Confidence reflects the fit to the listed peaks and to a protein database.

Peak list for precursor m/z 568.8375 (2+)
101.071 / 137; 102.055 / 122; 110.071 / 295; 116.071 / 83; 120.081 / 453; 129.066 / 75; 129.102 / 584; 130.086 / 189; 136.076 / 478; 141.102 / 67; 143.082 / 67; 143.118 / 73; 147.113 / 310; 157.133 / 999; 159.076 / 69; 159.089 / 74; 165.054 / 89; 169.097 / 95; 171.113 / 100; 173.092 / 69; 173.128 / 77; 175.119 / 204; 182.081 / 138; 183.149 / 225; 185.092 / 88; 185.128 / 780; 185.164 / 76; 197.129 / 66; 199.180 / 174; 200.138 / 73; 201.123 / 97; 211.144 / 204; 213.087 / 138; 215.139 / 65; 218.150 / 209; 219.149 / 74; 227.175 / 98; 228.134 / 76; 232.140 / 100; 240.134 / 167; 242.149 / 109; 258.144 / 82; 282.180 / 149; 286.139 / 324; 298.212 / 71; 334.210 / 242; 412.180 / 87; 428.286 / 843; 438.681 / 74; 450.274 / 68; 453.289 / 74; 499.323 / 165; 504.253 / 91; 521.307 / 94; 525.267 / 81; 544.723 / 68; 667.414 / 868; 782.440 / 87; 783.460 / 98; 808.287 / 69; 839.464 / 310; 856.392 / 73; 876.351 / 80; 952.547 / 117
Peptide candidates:
* ALLGDPAAPIAK (confidence 0.99)
Modified residues: none | Chemical formula: C52H89N13O15 | Calculated monoisotopic mass: 1135.6601 Da | Cleavages seen: 8 of 11 | Order not shown by the fragments: A1-L2, P6-A7, P9-I10
Peak labels: 129.102: y1-H2O, 130.086: y1-NH3, 141.102: internal PA-CO, 143.082: internal AA, 143.118: internal LG-CO, 147.113: y1, 157.133: a2, 169.097: internal PA, 171.113: internal LG, 183.149: internal PI-CO, 185.092: internal DP-CO, 185.128: b2, 199.180: internal LL-CO, 200.138: y2-H2O, 201.123: y2-NH3, 211.144: internal PI, 213.087: internal DP, 218.150: y2, 227.175: internal LL, 240.134: internal PAA, 282.180: internal API, 286.139: internal LGD, 298.212: b3, 334.210: y7^2, 428.286: y4, 450.274: internal PAAPI, 499.323: y5, 521.307: internal PAAPIA, 667.414: y7, 782.440: y8, 839.464: y9, 952.547: y10

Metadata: The biological source of the sample is Drosophila melanogaster. Cleaved with trypsin. The peptide ions were fragmented by HCD; the mass spectrometer was Q Exactive.